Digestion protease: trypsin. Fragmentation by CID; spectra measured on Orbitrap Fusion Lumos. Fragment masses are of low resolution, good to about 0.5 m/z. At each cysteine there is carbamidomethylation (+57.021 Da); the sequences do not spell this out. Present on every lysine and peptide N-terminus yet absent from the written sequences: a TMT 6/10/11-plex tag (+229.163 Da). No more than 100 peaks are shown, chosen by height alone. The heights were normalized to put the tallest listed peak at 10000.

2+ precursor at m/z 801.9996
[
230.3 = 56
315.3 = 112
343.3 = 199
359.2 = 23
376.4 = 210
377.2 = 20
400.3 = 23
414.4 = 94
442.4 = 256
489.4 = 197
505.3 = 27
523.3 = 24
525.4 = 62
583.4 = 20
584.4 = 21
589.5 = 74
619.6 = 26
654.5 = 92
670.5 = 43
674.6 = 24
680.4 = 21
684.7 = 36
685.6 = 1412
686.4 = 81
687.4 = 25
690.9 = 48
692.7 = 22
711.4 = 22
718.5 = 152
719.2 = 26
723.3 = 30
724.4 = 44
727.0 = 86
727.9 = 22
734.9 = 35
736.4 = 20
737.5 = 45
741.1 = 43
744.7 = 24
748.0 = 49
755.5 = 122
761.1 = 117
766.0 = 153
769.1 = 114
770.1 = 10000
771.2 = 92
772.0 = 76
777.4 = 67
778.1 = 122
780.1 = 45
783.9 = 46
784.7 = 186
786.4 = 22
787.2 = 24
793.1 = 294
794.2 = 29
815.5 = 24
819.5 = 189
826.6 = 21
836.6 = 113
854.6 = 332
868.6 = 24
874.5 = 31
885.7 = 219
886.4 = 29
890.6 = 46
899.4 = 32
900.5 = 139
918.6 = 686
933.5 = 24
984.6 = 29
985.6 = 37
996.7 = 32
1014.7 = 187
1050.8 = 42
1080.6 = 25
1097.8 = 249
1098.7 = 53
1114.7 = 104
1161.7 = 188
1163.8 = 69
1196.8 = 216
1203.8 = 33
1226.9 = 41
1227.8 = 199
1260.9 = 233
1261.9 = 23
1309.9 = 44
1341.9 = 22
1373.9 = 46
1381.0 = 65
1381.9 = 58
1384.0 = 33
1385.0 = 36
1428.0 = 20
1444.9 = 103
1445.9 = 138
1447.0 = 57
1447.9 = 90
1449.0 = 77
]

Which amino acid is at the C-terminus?
K (lysine).

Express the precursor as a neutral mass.
1601.985 Da, which is the difference m/z − 1.00728 multiplied by 2.

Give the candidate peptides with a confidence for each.
IVM(ox)ETVPVLK
Posterior probability: 99%

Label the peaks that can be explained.
376.4 y1; 377.2 y1 isotope; 442.4 b2; 685.6 y4; 686.4 y4 isotope; 793.1 precursor-H2O++; 885.7 y6; 918.6 b6; 1097.8 b8-NH3; 1098.7 b8-NH3 isotope; 1260.9 y9; 1261.9 y9 isotope

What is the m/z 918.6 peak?
m/z 918.6 is assigned as b6, that is, the first 6 residues (IVMETV), charge 1+.

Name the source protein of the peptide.
NF-kappa-B essential modulator (IKBKG, Q9Y6K9), residues 293 to 302.

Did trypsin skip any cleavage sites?
No missed cleavages.